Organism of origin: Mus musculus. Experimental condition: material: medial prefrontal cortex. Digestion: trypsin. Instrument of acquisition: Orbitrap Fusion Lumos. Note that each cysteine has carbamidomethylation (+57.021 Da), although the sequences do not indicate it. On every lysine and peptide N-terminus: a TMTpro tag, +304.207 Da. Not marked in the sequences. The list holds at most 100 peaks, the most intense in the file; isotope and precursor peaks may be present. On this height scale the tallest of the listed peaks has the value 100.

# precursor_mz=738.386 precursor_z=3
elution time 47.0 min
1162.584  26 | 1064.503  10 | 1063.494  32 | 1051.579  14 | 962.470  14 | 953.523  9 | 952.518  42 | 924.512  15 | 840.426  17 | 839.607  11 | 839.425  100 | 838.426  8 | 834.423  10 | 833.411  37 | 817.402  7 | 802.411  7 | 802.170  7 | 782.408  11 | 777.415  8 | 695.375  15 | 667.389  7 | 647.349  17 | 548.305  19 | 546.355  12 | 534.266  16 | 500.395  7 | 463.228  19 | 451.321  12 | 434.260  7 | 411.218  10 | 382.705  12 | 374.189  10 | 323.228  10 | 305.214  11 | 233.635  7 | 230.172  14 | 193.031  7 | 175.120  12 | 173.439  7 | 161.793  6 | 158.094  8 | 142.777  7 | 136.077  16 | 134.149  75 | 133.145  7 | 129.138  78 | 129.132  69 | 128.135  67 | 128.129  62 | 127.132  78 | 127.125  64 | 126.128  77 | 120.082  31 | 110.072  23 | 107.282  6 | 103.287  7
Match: ENFSGLVVTEGELASGGSR
Probability correct: 99%
Close rivals: nothing close
Elemental formula: C88[13C]7H154N24[15N]2O34; Calculated mass: 2212.1296 Da; Cleavages seen: 14 of 18; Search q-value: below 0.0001; Protein: Tau-tubulin kinase 2 (Ttbk2, Q3UVR3); Location: 709-727; Species: Mus musculus; Neutral mass: 2212.136 Da
Peak labels:
b5	839.425
tag reporter	127.132
tag reporter	129.138
tag reporter	126.128
tag reporter	134.149
tag reporter	129.132
tag reporter	128.135
tag reporter	127.125
tag reporter	128.129
b6	952.518
y9	833.411
y11	1063.494
imm(F)	120.082
y12	1162.584
y5	463.228
b2	548.305
y7	647.349
b5 13C	840.426
y6	534.266
a6	924.512
b3	695.375
b7	1051.579
y10	962.470
y1	175.120
cleaved tag	305.214
b4	782.408
y11 13C	1064.503
b6 13C	953.523
y1-NH3	158.094
b1	434.260
a3	667.389
tag reporter	133.145